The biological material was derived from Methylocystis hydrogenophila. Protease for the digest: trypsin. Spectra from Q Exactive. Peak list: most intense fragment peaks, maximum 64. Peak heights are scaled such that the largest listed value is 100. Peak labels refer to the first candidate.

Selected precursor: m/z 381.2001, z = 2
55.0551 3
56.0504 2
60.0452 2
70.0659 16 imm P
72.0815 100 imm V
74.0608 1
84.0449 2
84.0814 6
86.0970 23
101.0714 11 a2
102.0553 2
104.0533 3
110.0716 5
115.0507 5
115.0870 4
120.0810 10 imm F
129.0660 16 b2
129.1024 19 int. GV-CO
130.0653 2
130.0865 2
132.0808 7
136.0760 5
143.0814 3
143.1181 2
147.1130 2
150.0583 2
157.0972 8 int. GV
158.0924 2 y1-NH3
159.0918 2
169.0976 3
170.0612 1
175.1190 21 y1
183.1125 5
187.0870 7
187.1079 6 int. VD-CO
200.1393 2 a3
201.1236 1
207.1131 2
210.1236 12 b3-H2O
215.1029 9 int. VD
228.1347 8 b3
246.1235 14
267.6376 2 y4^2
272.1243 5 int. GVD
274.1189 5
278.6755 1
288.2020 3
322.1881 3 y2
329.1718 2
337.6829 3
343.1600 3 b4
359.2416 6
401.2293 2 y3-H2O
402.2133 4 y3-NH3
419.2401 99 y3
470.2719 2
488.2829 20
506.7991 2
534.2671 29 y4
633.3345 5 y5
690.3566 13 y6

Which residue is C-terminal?
R, that is, arginine.

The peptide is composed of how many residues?
7 amino acid residues.

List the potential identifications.
- AGVDPFR - very high, 99%

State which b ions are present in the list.
b2, b3 and b4.